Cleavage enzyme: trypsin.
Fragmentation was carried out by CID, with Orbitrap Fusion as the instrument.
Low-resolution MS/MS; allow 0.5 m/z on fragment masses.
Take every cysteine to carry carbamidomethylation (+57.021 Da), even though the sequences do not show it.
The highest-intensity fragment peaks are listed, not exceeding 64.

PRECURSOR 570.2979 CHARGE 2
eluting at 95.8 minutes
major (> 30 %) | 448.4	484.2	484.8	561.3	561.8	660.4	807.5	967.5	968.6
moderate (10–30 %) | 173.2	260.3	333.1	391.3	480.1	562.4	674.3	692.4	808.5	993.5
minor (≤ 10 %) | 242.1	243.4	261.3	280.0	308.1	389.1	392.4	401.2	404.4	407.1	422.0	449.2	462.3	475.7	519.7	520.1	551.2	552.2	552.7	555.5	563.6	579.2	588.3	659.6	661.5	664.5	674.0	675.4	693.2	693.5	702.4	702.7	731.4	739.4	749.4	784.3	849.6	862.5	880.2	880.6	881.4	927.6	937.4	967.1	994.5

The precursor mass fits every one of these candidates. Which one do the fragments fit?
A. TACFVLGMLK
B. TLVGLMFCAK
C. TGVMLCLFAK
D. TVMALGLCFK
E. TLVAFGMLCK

A fits best. Match counts for b and y ions: 18 for A, 3 for B, 3 for C, 4 for D and 3 for E.

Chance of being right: 0.99
Interpreted peaks: 260.3 y2 | 391.3 y3 | 448.4 y4 | 660.4 y6 | 807.5 y7 | 404.4 y7 2+ | 967.5 y8 | 484.2 y8 2+ | 173.2 b2 | 333.1 b3 | 480.1 b4 | 579.2 b5 | 692.4 b6 | 749.4 b7 | 880.6 b8 | 993.5 b9 | 242.1 y2-H2O | 462.3 b4-H2O | 674.3 b6-H2O | 731.4 b7-H2O | 862.5 b8-H2O | 551.2 a5 | 561.8 precursor-H2O 2+ | 392.4 y3 isotope | 449.2 y4 isotope | 661.5 y6 isotope | 675.4 b6-H2O isotope | 808.5 y7 isotope | 968.6 y8 isotope | 994.5 b9 isotope